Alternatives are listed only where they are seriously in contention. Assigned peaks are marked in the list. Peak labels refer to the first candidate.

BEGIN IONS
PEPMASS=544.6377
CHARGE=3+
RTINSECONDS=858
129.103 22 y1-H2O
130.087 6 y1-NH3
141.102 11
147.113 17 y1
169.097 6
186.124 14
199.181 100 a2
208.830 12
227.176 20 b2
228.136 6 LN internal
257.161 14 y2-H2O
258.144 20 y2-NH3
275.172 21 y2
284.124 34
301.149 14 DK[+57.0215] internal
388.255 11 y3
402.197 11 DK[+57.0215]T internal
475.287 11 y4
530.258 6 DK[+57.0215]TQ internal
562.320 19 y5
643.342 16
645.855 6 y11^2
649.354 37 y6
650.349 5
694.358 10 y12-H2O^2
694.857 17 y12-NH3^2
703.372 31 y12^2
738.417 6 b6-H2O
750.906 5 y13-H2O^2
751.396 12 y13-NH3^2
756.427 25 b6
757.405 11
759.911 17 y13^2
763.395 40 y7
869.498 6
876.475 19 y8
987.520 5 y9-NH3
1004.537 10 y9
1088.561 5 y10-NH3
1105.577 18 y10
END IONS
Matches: {"IIDK[+57.0215]TQLNSSSLQK": "85%"}
Formula: C69H122N20O25
Calculated mass: 1630.8890 Da
Mass error: +1.4 ppm
Matched intensity: 83%
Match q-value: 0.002
Protein: Serine/threonine-protein kinase MARK2 (MARK2, Q7KZI7)
Position in protein: 83-96
Stretches of unproven order: none

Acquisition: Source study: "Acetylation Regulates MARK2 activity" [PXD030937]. The biological material was derived from Homo sapiens. Conditions of this sample: strain: 293A; material: immunopurified MARK2 gel band from transfected cells; genotype: MARK2-K82R (kinase inactive) overexpression. The digest was prepared with trypsin. Fragmentation was carried out by HCD, with Q Exactive HF as the instrument.